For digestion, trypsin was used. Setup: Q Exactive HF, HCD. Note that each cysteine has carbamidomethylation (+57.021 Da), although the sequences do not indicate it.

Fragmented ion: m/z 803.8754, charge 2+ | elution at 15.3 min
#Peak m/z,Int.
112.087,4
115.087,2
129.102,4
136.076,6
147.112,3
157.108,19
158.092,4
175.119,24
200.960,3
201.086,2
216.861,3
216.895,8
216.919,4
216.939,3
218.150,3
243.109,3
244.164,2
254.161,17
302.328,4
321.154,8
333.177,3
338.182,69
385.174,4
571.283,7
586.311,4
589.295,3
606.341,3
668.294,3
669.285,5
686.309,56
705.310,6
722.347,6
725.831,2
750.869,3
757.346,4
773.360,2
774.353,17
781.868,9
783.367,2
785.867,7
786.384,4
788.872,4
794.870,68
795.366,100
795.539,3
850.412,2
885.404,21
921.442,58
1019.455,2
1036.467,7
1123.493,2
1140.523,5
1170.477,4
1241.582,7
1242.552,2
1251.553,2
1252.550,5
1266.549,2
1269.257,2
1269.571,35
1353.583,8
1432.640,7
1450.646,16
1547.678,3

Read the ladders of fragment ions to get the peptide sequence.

With m/z 803.8754 and charge 2+, the precursor has a neutral mass of 1605.736 Da.

The y-ion series, read from the C-terminus, with a start of 19.018 (water plus a proton):
y1 175.119: +156.101 = R
y2 338.182: +163.063 = Y
y? 722.347: +384.165 = unidentified residues
y? 850.412: +128.065 = Q
y? 921.442: +71.030 = A
y? 1036.467: +115.025 = D
y? 1266.549: +230.082 = a gap consistent with E + T
y? 1353.583: +87.034 = S
y? 1450.646: +97.063 = P
From the last y ion up to MH+: 156.10 = R

Starting from a proton (1.007), the b series reads from the N-terminus:
b2 254.161: +253.154 = a gap consistent with P + R
b? 571.283: +317.122 = a gap consistent with M + W
b? 686.309: +115.026 = D
b? 757.346: +71.037 = A
b? 885.404: +128.058 = Q
b? 1140.523: +255.119 = unidentified residues
b? 1269.571: +129.048 = E
b? 1432.640: +163.069 = Y
Delta (MH+ - H2O - last b): 156.09 = R

These steps get as far as RPS{230.082}DAQ{255.119}EYR, leaving the gaps open.

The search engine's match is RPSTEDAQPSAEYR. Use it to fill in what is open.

TE accounts for the 230.082 gap (calc. 230.090).
PSA accounts for the 255.119 gap (calc. 255.122).
Total: 1605.738 Da calculated, 1605.736 Da from the precursor.

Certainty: confident, 99%
Peak identities:
175.119  y1
338.182  y2
722.347  y6
850.412  y7
921.442  y8
1036.467  y9
1266.549  y11
1353.583  y12
1450.646  y13
725.831  y13^2+
254.161  b2
571.283  b5
686.309  b6
757.346  b7
885.404  b8
1140.523  b11
1269.571  b12
1432.640  b13
157.108  y1-H2O
158.092  y1-NH3
321.154  y2-NH3
668.294  b6-H2O
669.285  b6-NH3
1123.493  b11-NH3
1251.553  b12-H2O
1252.550  b12-NH3
1241.582  a12
794.870  precursor-H2O^2+
795.366  precursor-NH3^2+
201.086  AE internal
385.174  PSAE internal
112.087  immonium R-NH3
136.076  immonium Y